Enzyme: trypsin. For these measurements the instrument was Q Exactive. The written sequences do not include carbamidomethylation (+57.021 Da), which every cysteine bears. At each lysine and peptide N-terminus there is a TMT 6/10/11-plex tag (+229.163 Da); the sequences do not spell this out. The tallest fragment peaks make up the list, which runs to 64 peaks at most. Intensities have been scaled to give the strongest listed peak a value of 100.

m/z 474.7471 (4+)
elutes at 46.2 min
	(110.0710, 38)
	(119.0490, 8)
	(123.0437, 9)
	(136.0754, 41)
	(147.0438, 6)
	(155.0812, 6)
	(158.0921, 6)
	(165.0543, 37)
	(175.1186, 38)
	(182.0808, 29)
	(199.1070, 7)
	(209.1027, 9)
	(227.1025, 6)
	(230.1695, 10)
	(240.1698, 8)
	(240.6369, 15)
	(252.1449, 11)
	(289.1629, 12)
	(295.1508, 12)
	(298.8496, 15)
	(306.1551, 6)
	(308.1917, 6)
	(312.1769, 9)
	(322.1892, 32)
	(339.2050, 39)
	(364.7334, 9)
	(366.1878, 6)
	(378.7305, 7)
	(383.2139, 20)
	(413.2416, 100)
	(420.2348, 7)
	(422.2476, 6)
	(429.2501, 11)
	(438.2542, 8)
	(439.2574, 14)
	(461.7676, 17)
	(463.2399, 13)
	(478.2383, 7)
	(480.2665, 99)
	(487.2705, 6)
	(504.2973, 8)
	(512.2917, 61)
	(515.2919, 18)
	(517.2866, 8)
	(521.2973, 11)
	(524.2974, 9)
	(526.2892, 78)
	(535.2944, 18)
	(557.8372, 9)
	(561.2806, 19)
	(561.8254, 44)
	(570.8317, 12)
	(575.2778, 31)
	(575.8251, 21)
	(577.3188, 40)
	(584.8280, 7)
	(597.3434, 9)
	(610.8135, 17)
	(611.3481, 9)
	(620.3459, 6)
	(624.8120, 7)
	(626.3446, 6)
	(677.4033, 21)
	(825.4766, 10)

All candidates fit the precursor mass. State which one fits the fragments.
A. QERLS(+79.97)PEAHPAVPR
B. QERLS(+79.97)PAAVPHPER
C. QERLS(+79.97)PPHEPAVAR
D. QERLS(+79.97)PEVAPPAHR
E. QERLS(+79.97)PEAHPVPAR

The answer is D. The matched b and y ions number 5 for A, 4 for B, 4 for C, 12 for D and 5 for E.

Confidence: confident
Explained peaks: y1 at 175.1186, y2 at 312.1769, y3 at 383.2139, y4 at 480.2665, y4^2 at 240.6369, y5 at 577.3188, y5^2 at 289.1629, b2 at 487.2705, b3^2 at 322.1892, b4^2 at 378.7305, b7^2 at 575.2778, b8^2 at 624.8120, y1-17 at 158.0921, y2-17 at 295.1508, y3-17 at 366.1878, y4-17 at 463.2399, b3-17 at 626.3446, b5-98 at 825.4766, b5-98^2 at 413.2416, b6-98^2 at 461.7676, b7-98^2 at 526.2892, b8-98^2 at 575.8251, internal PE-28 at 199.1070, internal AH at 209.1027, internal PE at 227.1025, internal PAH at 306.1551, immonium H at 110.0710, cleaved tag at 230.1695